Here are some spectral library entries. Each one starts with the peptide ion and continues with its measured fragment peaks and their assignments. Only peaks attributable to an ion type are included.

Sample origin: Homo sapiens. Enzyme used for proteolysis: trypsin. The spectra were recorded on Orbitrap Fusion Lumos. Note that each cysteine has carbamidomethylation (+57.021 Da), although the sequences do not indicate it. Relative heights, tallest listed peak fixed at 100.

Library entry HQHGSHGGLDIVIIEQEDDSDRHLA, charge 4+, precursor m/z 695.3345
<pre>
• 513.730 — 100 <b10++>;
• 619.807 — 94 <b12++>;
• 570.272 — 92 <b11++>;
• 110.072 — 40 <immonium H>;
• 676.850 — 34 <b13++ M+1>;
• 676.350 — 34 <b13++>;
• 928.414 — 27 <y8+>;
• 1057.457 — 25 <y9+>;
• 1314.566 — 22 <y11+>;
• 266.126 — 19 <b2+>;
• 813.386 — 18 <y7+>;
• 698.362 — 17 <y6+>;
• 1185.514 — 16 <y10+>;
• 399.675 — 15 <b8++>;
• 1168.499 — 14 <y10-NH3+>;
• 1427.646 — 12 <y12+>;
• 714.324 — 11 <y12++>;
• 456.214 — 10 <b9++>;
• 496.300 — 10 <y4+>;
• 770.870 — 10 <y13++>;
• 243.135 — 9 <internal IE>;
• 657.783 — 9 <y11++>;
• 249.099 — 9 <b2-NH3+>;
• 101.072 — 9 <immonium Q>;
• 797.411 — 8 <b15++>;
• 820.404 — 8 <y14++>;
• 203.139 — 8 <y2+>;
• 102.055 — 8 <immonium E>;
• 215.140 — 7 <internal IE-CO>;
• 199.181 — 7 <internal II-CO>;
• 733.395 — 7 <b14++ M+1>;
• 1296.541 — 7 <y11-H2O+>;
• 258.109 — 7 <internal EQ>;
• 1026.451 — 7 <b10+>;
• 213.161 — 7 <internal IV>;
• 584.750 — 7 <y10-NH3++>;
• 240.098 — 7 <internal EQ-H2O>;
• 1238.618 — 6 <b12+>;
• 342.652 — 6 <b6++>;
• 561.266 — 6 <b11-H2O++>;
• 343.161 — 6 <internal GGLD>;
• 529.227 — 6 <y9++>;
• 732.899 — 6 <b14++>;
• 1039.451 — 5 <y9-H2O+>;
• 1139.536 — 5 <b11+>;
• 1540.736 — 5 <y13+>;
• 648.779 — 5 <y11-H2O++>;
• 349.683 — 5 <y6++>;
• 227.177 — 5 <internal II>;
• 407.199 — 5 <y7++>;
• 328.188 — 5 <internal DIV>;
• 684.301 — 4 <b6+>;
• 385.174 — 4 <b3-H2O+>;
• 1167.506 — 4 <y10-H2O+>;
• 584.260 — 4 <y10-H2O++>;
• 201.123 — 4 <internal LD-CO>;
• 504.728 — 4 <b10-H2O++>;
• 547.243 — 4 <b5+>;
• 911.418 — 4 <b9+>;
• 610.799 — 4 <b12-H2O++>;
• 1048.015 — 4 <y19++>;
• 185.165 — 4 <internal IV-CO>;
• 934.453 — 4 <y16++>;
• 229.118 — 3 <internal LD>;
• 340.198 — 3 <y3+>
</pre>
Estimated probability: 99%

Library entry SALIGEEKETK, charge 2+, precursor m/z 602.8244
<pre>
• 820.406 — 100 <y7+>;
• 272.161 — 65 <b3+>;
• 933.489 — 47 <y8+>;
• 159.077 — 30 <b2+>;
• 199.181 — 16 <internal LI-CO>;
• 467.249 — 15 <y8++>;
• 131.082 — 15 <a2+>;
• 129.103 — 14 <y1-H2O+>;
• 248.161 — 14 <y2+>;
• 523.790 — 14 <y9++>;
• 1046.574 — 11 <y9+>;
• 634.342 — 10 <y5+>;
• 505.299 — 9 <y4+>;
• 763.385 — 8 <y6+>;
• 802.396 — 8 <y7-H2O+>;
• 147.113 — 7 <y1+>;
• 240.135 — 7 <internal EK-H2O>;
• 957.486 — 6 <b9+>;
• 359.193 — 5 <y3-H2O+>;
• 377.204 — 4 <y3+>;
• 410.706 — 4 <y7++>;
• 130.087 — 4 <y1-NH3+>;
• 357.250 — 4 <a4+>;
• 385.245 — 4 <b4+>;
• 258.146 — 4 <internal EK>;
• 227.176 — 3 <internal LI>;
• 559.310 — 3 <y10++>;
• 369.177 — 3 <internal EEK-H2O>;
• 429.200 — 3 <internal IGEE>;
• 316.113 — 3 <internal GEE>;
• 444.210 — 3 <internal GEEK>;
• 187.072 — 2 <internal GE>;
• 300.156 — 2 <internal IGE>;
• 616.332 — 2 <y5-H2O+>;
• 254.151 — 2 <b3-H2O+>;
• 185.128 — 2 <internal AL>;
• 102.055 — 2 <immonium E>;
• 230.151 — 2 <y2-H2O+>;
• 157.134 — 2 <internal AL-CO>;
• 1058.532 — 2 <b10+>;
• 487.286 — 2 <y4-H2O+>;
• 387.188 — 2 <internal EEK>;
• 745.379 — 1 <y6-H2O+>;
• 171.112 — 1 <internal IG>;
• 1028.557 — 1 <y9-H2O+>;
• 244.167 — 1 <a3+>;
• 594.316 — 1 <p-NH3++>;
• 553.293 — 1 <b6-H2O+>
</pre>
Estimated probability: 99%